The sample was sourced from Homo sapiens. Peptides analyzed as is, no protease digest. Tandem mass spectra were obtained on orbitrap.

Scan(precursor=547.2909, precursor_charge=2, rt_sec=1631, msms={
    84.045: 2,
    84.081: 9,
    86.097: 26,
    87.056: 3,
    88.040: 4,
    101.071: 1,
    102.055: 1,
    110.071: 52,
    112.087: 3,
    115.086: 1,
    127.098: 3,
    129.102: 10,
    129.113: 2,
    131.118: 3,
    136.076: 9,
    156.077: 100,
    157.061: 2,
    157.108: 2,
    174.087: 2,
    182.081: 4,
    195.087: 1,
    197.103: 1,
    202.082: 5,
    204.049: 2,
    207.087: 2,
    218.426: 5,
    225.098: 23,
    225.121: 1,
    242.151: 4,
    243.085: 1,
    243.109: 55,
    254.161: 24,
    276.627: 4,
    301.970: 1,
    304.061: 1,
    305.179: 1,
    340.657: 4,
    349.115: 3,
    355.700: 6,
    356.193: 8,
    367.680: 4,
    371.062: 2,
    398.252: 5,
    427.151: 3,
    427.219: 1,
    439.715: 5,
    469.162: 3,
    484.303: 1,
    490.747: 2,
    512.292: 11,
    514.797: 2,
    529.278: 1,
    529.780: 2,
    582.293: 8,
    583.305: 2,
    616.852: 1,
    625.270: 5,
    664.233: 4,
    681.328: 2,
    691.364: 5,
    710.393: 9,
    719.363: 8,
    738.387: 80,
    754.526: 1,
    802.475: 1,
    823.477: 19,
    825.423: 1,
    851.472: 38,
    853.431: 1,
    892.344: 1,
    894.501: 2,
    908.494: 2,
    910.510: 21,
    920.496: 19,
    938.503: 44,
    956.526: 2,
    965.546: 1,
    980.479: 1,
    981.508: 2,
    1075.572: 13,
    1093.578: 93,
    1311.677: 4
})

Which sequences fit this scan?
IQRNPEISH
Match confidence: 99%

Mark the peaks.
imm. E-H2O at 84.05; imm. L/I at 86.10; imm. N at 87.06; imm. Q at 101.07; imm. E at 102.06; imm. H at 110.07; imm. R-NH3 at 112.09; imm. R at 129.11; y1 at 156.08; y2-H2O at 225.10; b2-NH3 at 225.12; b2 at 242.15; y2 at 243.11; b5++ at 305.18; y3 at 356.19; b3 at 398.25; int. PEIS at 427.22; y8++ at 490.75; b4 at 512.29; y5 at 582.29; a6 at 710.39; b6 at 738.39; a7 at 823.48; b7 at 851.47; a8 at 910.51; b8-H2O at 920.50; b8 at 938.50; y8 at 980.48; p at 1093.58

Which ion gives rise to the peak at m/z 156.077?
The signal at m/z 156.077 corresponds to y1, namely the last residue (H), charge 1+.

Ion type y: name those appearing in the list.
y1, y2, y3, y5 and y8.

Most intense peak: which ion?
It is y1 at m/z 156.077: the last residue (H), charge 1+.

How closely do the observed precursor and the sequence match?
Using the theoretical m/z of 547.2911, one obtains an error of -0.3 ppm.